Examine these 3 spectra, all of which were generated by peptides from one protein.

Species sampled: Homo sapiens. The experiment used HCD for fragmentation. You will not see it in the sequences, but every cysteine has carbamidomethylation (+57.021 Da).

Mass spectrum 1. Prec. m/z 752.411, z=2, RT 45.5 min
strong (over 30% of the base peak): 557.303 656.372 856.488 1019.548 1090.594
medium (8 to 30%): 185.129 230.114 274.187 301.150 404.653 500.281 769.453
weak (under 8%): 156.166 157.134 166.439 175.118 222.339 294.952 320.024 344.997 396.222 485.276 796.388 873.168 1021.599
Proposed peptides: {"LATQAYSLVGPEVR": "99%"}
Peaks accounted for:
175.118  y1
274.187  y2
500.281  y4
557.303  y5
656.372  y6
769.453  y7
856.488  y8
1019.548  y9
1090.594  y10
185.129  b2
485.276  b5
396.222  b4-H2O
157.134  a2
230.114  internal TQ
301.150  internal ATQ

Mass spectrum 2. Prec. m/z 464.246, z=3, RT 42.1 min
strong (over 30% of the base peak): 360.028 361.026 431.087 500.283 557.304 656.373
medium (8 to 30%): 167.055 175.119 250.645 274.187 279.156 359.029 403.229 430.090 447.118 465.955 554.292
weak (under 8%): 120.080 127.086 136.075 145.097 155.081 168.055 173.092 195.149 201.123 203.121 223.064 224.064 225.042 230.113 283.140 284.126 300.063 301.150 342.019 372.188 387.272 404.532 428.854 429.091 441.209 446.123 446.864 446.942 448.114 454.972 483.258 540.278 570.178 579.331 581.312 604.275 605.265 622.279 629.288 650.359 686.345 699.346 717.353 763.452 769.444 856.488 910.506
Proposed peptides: {"ATQAYSLVGPEVR": "99%"}
Peaks accounted for:
175.119  y1
274.187  y2
403.229  y3
500.283  y4
250.645  y4(2+)
557.304  y5
279.156  y5(2+)
656.373  y6
856.488  y8
173.092  b2
301.150  b3
372.188  b4
622.279  b6
483.258  y4-NH3
540.278  y5-NH3
155.081  b2-H2O
283.140  b3-H2O
284.126  b3-NH3
604.275  b6-H2O
717.353  b7-H2O
145.097  a2
201.123  internal SL
230.113  internal TQ
136.075  imm(Y)

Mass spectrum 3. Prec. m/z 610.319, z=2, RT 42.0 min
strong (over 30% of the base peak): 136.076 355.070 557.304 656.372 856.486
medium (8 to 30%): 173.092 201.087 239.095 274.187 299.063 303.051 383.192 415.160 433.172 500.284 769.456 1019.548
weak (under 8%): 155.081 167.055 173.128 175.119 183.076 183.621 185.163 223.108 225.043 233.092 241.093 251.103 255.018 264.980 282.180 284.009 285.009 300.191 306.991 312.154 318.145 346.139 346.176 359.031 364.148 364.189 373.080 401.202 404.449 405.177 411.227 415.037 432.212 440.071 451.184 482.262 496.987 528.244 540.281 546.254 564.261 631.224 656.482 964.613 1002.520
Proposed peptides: {"Q[Deamidated]AYSLVGPEVR": "99%"}
Peaks accounted for:
175.119  y1
274.187  y2
500.284  y4
557.304  y5
656.372  y6
769.456  y7
856.486  y8
1019.548  y9
201.087  b2
364.148  b3
451.184  b4
564.261  b5
540.281  y5-NH3
1002.520  y9-NH3
183.076  b2-H2O
346.139  b3-H2O
433.172  b4-H2O
546.254  b5-H2O
173.092  a2
155.081  internal GP
223.108  internal YS-CO
233.092  internal YS-H2O
251.103  internal YS
282.180  internal SLV-H2O
300.191  internal SLV
346.176  internal YSL-H2O
364.189  internal YSL
383.192  internal VGPE
136.076  imm(Y)

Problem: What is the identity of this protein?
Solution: CXADR-like membrane protein (CLMP, Q9H6B4).

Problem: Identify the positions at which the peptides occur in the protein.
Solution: LATQAYSLVGPEVR (328-341), ATQAYSLVGPEVR (329-341), QAYSLVGPEVR (331-341).

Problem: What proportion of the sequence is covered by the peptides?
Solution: Coverage by residue: 14 of 373 (4%).